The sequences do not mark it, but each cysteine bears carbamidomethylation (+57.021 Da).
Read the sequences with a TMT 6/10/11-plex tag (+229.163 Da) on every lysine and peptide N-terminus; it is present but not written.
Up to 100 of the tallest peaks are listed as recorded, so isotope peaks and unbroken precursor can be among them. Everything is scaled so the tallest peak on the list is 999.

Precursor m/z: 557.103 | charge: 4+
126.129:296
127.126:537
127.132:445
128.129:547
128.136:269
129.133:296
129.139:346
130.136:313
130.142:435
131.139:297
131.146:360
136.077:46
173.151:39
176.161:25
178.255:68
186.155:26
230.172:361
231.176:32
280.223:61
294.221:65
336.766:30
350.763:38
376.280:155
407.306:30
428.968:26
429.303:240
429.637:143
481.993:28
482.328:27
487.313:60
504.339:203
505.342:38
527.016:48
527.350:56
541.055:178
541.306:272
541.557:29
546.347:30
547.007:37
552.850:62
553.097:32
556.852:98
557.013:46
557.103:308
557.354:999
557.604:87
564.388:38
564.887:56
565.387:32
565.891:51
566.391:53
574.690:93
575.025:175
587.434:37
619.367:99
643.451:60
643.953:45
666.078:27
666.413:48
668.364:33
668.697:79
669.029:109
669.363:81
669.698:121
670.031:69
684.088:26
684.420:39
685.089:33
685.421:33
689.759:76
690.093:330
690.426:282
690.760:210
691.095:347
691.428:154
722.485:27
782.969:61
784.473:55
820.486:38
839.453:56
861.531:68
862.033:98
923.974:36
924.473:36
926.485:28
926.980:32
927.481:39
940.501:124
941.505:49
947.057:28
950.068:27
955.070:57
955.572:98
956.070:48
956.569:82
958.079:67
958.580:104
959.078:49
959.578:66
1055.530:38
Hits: {"KLLKDTGYDQK": "99%"}
Mods: only the fixed ones
Molecular formula: C90[13C]16H177N19[15N]4O27
Calculated mass: 2224.3602 Da
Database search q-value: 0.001
Peak annotations: 126.129 tag reporter; 127.126 tag reporter; 127.132 tag reporter; 128.129 tag reporter; 128.136 tag reporter; 129.133 tag reporter; 129.139 tag reporter; 130.136 tag reporter; 130.142 tag reporter; 131.139 tag reporter; 131.146 tag reporter; 136.077 imm(Y); 230.172 intact tag; 231.176 intact tag isotope; 294.221 b1 2+; 350.763 b2 2+; 376.280 y1; 407.306 b3 2+; 429.303 b5 3+; 429.637 b5 3+ isotope; 481.993 b7 3+; 482.328 b7 3+ isotope; 487.313 y2-NH3; 504.339 y2; 505.342 y2 isotope; 552.850 parent-NH3 4+; 553.097 parent-NH3 4+ isotope; 557.103 parent 4+; 574.690 b9 3+; 575.025 b9 3+ isotope; 587.434 b1; 619.367 y3; 643.451 b5 2+; 643.953 b5 2+ isotope; 722.485 b7 2+; 839.453 y5; 861.531 b9 2+; 862.033 b9 2+ isotope; 940.501 y6; 941.505 y6 isotope; 1055.530 y7

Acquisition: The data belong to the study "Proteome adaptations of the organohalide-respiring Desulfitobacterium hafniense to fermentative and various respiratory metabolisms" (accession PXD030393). In terms of species, the sample is from Desulfitobacterium hafniense DCB-2. Conditions of this sample: strain: DCB-2; material: cells; extract: OFF-Gel peptide fraction; fraction: 11. Protein digestion was performed with trypsin. The instrument was Orbitrap Fusion Lumos, and the fragmentation method was HCD.